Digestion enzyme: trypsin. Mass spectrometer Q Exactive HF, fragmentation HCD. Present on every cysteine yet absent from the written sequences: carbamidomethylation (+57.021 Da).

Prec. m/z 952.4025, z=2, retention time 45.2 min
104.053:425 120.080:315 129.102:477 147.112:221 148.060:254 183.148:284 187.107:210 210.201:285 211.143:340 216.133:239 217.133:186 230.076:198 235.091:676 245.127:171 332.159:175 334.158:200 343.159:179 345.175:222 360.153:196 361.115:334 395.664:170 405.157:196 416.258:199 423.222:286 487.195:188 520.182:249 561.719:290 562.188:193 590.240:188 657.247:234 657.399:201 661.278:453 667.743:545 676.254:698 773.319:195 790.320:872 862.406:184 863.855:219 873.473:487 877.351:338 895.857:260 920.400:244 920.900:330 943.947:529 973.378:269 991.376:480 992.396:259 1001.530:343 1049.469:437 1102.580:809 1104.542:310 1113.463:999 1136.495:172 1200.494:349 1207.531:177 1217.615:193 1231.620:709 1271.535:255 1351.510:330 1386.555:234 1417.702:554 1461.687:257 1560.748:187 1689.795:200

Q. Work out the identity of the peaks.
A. {"y1+": 147.112, "y3+": 423.222, "y9+": 1113.463, "y10+": 1200.494, "y11+": 1271.535, "y12+": 1386.555, "y15++": 895.857, "b2+": 211.143, "y1-H2O+": 129.102, "y9-CH4SO+": 1049.469, "y10-CH4SO+": 1136.495, "y11-CH4SO+": 1207.531, "y15-CH4SO++": 863.855, "b7-H2O+": 773.319, "a2+": 183.148, "precursor-CH4SO++": 920.400, "imm(M)": 104.053, "imm(F)": 120.080, "precursor-CH4SO++ 13C": 920.900}

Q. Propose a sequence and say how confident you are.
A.
1. LPFCDASPCSM(ox)AQFEK, 99%
Further peaks fit a co-eluting peptide: QTEEWETQSEAGIAAVR (2+, m/z 952.94): y4+ 416.258, y7+ 657.399, y9+ 873.473, y10+ 1001.530, y11+ 1102.580, y12+ 1231.620, y13+ 1417.702